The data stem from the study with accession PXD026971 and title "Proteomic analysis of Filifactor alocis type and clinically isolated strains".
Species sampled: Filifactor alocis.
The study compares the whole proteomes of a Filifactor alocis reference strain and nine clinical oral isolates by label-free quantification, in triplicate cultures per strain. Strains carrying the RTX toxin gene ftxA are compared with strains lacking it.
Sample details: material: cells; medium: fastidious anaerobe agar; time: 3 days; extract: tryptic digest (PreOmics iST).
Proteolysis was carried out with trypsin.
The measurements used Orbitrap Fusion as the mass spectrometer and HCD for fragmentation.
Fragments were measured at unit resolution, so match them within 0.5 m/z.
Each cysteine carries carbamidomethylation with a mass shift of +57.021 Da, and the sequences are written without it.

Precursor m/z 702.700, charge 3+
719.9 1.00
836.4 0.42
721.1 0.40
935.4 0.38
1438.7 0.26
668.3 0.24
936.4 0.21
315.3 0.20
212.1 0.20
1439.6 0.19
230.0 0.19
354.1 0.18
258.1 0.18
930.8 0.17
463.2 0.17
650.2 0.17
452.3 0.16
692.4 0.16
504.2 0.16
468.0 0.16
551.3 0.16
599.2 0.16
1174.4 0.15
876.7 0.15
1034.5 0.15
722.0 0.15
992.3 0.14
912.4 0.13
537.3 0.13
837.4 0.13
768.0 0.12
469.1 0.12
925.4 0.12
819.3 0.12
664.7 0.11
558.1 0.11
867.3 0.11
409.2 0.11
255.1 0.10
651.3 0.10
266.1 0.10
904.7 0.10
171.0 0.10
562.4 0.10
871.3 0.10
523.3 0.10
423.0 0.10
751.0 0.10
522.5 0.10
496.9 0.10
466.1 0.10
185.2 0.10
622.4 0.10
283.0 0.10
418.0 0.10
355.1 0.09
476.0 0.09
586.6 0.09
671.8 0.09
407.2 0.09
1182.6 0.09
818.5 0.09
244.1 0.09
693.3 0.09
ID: NPAANSIPCFVVDAVVHAPK, 99%
Mods: only the fixed ones
Formula: C94H148N26O27S
Theoretical neutral mass: 2105.0728 Da
Backbone bonds with an ion: 14 of 19
Protein: Glutaconate CoA-transferase subunit A (gctA, D6GTN1)
Ion assignments:
| m/z | ion |
|---|---|
| 244.1 | y2 +PK |
| 315.3 | y3 +A |
| 452.3 | y4 +H |
| 551.3 | y5 +V |
| 836.4 | y8 +DAV |
| 935.4 | y9 +V |
| 1034.5 | y10 +V |
| 671.8 | y12++ +CF |
| 1438.7 | y13 +P |
| 719.9 | y13++ |
| 912.4 | y17++ |
| 212.1 | b2 +NP |
| 283.0 | b3 +A |
| 354.1 | b4 +A |
| 468.0 | b5 +N |
| 668.3 | b7 +SI |
| 925.4 | b9 +PC |
| 586.6 | b11++ +FV |
| 818.5 | y8-H2O |
| 266.1 | b3-NH3 |
| 255.1 | a3 |
| 650.2 | y6 or b7-H2O |
| 837.4 | y8 isotope |
| 936.4 | y9 isotope |
| 1439.6 | y13 isotope |